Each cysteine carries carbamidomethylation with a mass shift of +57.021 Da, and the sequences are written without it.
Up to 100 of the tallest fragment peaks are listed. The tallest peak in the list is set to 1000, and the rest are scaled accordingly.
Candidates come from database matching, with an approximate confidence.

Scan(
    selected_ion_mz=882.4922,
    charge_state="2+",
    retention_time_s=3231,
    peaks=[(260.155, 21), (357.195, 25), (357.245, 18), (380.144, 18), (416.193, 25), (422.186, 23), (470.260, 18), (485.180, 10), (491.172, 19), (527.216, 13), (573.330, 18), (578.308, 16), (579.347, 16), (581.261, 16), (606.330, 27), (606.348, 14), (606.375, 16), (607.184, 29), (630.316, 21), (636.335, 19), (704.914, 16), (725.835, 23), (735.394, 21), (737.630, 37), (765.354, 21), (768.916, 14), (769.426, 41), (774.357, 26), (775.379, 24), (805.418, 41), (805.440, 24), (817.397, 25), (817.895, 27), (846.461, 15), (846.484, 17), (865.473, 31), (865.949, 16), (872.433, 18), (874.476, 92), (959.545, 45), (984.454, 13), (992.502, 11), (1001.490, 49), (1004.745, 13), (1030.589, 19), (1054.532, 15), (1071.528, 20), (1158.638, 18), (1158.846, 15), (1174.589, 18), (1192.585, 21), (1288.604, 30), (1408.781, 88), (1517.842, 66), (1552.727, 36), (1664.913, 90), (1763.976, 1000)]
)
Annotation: 846.461 y8, 959.545 y9, 1030.589 y10, 1158.638 y11, 1408.781 y13, 768.916 y14++, 1664.913 y15, 606.330 b5, 805.440 b7
Suggested sequence: VQQHLQALSSELAIAR, 90%
Modified residues: none | Precursor mass error: +0.5 ppm | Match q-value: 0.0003

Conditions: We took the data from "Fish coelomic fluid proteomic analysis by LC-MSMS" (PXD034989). Cleavage enzyme: trypsin. Data acquired on timsTOF Pro.